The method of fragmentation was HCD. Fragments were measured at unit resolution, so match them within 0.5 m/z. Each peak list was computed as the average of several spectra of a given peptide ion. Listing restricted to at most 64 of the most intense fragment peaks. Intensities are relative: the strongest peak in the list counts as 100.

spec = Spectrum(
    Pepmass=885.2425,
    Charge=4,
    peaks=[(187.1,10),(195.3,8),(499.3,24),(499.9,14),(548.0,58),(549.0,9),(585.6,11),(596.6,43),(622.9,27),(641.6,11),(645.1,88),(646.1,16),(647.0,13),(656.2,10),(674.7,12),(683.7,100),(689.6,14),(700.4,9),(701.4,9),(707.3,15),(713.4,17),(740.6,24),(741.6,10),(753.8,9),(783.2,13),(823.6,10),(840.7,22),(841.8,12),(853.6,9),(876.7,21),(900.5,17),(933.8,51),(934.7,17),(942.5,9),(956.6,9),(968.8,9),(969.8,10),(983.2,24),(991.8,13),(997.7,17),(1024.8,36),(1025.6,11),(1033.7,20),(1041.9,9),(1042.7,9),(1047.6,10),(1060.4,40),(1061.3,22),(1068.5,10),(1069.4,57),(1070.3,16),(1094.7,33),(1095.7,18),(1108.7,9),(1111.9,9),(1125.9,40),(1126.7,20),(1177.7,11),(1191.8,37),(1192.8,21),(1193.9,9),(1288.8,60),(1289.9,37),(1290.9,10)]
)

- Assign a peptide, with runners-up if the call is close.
  RVWAGAVPLQVHLHDADVTALPPPPPFLTLGPR
Match confidence: 0.99

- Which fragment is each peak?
  499.3: y_9^2+, 548.0: y_10^2+, 596.6: y_11^2+, 645.1: y_12^2+, 713.4: b_20^3+, 740.6: b_7, 741.6: b_7 isotope, 783.2: b_14^2+ or b_22^3+, 840.7: b_15^2+, 900.5: y_8, 933.8: b_17^2+, 983.2: b_18^2+, 997.7: y_9, 1024.8: b_19-H2O^2+, 1033.7: b_19^2+, 1060.4: b_20-H2O^2+, 1069.4: b_20^2+, 1094.7: y_10, 1095.7: y_10 isotope, 1125.9: b_21^2+, 1177.7: b_11, 1191.8: y_11, 1192.8: y_11 isotope, 1288.8: y_12, 1289.9: y_12 isotope

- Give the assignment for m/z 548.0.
  The peak at m/z 548.0 is the ion y_10^2+, which here means the last 10 residues (PPPFLTLGPR), charge 2+.